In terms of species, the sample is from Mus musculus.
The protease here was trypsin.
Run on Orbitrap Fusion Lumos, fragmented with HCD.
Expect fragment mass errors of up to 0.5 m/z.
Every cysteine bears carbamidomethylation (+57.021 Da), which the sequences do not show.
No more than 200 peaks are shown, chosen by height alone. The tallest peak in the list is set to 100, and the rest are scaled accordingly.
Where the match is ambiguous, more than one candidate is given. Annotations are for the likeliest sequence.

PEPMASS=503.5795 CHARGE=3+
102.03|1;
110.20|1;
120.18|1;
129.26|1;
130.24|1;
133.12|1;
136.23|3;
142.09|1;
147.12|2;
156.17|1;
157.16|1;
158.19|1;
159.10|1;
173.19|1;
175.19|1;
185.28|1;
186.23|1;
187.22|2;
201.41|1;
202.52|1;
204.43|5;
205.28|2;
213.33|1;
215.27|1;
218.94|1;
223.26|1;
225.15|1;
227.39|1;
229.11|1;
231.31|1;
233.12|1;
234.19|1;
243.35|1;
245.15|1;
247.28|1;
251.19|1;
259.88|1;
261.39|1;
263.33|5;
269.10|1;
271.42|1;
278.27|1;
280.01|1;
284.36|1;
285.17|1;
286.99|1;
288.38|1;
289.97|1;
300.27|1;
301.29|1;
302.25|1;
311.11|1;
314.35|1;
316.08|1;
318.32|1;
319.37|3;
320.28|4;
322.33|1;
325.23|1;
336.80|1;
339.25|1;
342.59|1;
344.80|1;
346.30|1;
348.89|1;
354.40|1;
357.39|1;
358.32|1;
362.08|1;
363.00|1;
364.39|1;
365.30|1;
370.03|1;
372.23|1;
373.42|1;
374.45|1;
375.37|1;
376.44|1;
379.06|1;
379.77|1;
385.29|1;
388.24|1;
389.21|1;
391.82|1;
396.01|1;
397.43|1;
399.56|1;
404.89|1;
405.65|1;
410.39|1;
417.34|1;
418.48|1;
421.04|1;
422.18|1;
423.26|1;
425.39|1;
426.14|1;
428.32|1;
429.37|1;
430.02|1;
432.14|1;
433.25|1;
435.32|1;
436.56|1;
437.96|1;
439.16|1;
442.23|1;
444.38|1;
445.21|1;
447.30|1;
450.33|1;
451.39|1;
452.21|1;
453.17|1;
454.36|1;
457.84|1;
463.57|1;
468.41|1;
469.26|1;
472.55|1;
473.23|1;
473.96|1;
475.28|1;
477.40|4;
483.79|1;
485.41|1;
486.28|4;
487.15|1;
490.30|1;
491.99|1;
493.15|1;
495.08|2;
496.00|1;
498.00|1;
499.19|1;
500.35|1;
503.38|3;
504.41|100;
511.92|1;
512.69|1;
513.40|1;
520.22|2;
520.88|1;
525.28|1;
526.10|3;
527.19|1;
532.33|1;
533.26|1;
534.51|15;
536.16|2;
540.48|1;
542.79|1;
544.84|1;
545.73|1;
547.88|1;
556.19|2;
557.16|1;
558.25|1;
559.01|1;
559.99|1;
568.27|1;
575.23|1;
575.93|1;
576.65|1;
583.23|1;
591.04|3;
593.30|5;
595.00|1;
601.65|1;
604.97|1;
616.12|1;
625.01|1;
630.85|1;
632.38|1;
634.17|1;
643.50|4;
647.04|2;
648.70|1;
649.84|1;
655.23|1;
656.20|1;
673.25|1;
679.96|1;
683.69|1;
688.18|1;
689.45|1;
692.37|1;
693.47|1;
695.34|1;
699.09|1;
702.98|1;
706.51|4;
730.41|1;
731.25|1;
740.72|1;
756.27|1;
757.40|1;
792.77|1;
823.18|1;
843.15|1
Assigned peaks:
147.12	y(1) +K
301.29	b(3) +KTA
643.50	b(7)
379.06	b(8)++ +N
500.35	y(4)-H2O
Hits:
1) KTAAEAANM[Oxidation]SEELK | 70%